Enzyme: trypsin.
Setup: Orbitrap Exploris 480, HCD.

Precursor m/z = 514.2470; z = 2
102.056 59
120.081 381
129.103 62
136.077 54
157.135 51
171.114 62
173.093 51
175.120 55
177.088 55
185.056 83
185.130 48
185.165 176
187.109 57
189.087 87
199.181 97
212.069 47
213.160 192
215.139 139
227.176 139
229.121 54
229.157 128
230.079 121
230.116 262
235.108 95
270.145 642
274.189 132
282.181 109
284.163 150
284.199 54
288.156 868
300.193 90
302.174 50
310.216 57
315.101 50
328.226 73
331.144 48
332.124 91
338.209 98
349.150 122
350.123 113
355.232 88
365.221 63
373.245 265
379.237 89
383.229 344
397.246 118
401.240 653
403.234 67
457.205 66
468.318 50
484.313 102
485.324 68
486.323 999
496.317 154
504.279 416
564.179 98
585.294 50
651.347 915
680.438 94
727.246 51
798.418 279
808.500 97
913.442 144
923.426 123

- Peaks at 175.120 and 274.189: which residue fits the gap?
  The separation is 99.069, consistent with valine (V) at residue mass 99.068.

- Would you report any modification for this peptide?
  No modifications to list.

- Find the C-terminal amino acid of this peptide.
  It is arginine (R).

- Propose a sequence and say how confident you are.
  NDFFTEVR
Estimated confidence: 0.99

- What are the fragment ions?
  immonium E (102.056) | immonium F (120.081) | y1 (175.120) | b2-H2O (212.069) | b2 (230.079) | y2 (274.189) | a3 (349.150) | y3 (403.234) | y4 (504.279) | y5 (651.347) | y6 (798.418) | y7 (913.442)

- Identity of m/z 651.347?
  At m/z 651.347: y5, corresponding to the last 5 residues (FTEVR), charge 1+.

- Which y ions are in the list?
  y1, y2, y3, y4, y5, y6 and y7.

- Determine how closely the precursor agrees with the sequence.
  Expected m/z 514.2458; deviation +2.3 ppm.